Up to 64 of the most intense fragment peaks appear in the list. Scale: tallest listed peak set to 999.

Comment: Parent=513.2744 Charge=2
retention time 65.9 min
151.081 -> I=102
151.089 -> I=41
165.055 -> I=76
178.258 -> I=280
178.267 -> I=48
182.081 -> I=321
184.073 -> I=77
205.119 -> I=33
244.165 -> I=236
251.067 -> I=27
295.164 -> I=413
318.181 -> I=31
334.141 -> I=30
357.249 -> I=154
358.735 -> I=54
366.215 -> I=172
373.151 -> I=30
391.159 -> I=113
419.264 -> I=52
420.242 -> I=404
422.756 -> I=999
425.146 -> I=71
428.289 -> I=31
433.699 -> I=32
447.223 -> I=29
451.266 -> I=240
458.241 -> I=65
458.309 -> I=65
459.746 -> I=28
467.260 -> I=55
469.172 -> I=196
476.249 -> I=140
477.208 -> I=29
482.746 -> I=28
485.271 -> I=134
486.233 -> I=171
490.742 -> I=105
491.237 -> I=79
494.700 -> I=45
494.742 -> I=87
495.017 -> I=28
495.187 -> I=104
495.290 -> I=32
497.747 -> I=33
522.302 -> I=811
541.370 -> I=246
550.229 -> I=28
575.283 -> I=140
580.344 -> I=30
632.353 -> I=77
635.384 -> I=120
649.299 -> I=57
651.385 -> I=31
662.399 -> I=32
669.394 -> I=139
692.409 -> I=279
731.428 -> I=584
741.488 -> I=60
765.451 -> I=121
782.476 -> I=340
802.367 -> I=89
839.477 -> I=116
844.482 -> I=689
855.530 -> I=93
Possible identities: {"ADFGLARLY": "50%", "ADFGLARIY": "50%"}
I/L variants: identical fragment masses.
Identified fragments, assuming the first:
151.081 -> I=102 "?"
151.089 -> I=41 "?"
165.055 -> I=76 "?"
178.258 -> I=280 "?"
178.267 -> I=48 "?"
182.081 -> I=321 "y1"
184.073 -> I=77 "?"
205.119 -> I=33 "?"
244.165 -> I=236 "?"
251.067 -> I=27 "?"
295.164 -> I=413 "y2"
318.181 -> I=31 "int. FGL"
334.141 -> I=30 "b3"
357.249 -> I=154 "?"
358.735 -> I=54 "?"
366.215 -> I=172 "?"
373.151 -> I=30 "b4-H2O"
391.159 -> I=113 "b4"
419.264 -> I=52 "?"
420.242 -> I=404 "y7²⁺"
422.756 -> I=999 "?"
425.146 -> I=71 "?"
428.289 -> I=31 "?"
433.699 -> I=32 "?"
447.223 -> I=29 "?"
451.266 -> I=240 "y3"
458.241 -> I=65 "?"
458.309 -> I=65 "?"
459.746 -> I=28 "?"
467.260 -> I=55 "?"
469.172 -> I=196 "?"
476.249 -> I=140 "?"
477.208 -> I=29 "?"
482.746 -> I=28 "?"
485.271 -> I=134 "?"
486.233 -> I=171 "b5-H2O"
490.742 -> I=105 "?"
491.237 -> I=79 "?"
494.700 -> I=45 "?"
494.742 -> I=87 "?"
495.017 -> I=28 "?"
495.187 -> I=104 "?"
495.290 -> I=32 "?"
497.747 -> I=33 "?"
522.302 -> I=811 "y4"
541.370 -> I=246 "?"
550.229 -> I=28 "?"
575.283 -> I=140 "b6"
580.344 -> I=30 "?"
632.353 -> I=77 "?"
635.384 -> I=120 "y5"
649.299 -> I=57 "?"
651.385 -> I=31 "?"
662.399 -> I=32 "?"
669.394 -> I=139 "?"
692.409 -> I=279 "y6"
731.428 -> I=584 "?"
741.488 -> I=60 "?"
765.451 -> I=121 "?"
782.476 -> I=340 "?"
802.367 -> I=89 "?"
839.477 -> I=116 "y7"
844.482 -> I=689 "?"
855.530 -> I=93 "?"

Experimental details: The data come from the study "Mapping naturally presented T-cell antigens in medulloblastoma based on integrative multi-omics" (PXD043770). The sample analysed here came from Homo sapiens. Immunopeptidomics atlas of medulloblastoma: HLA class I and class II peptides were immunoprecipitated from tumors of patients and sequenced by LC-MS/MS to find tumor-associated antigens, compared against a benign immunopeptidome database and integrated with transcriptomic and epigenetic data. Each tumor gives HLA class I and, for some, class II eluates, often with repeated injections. The sample: material: brain tumor tissue; clinical group: medulloblastoma; extract: HLA class I immunoprecipitation (W6/32). The workflow contained no protease digestion step. Acquisition: CID on Orbitrap Fusion Lumos.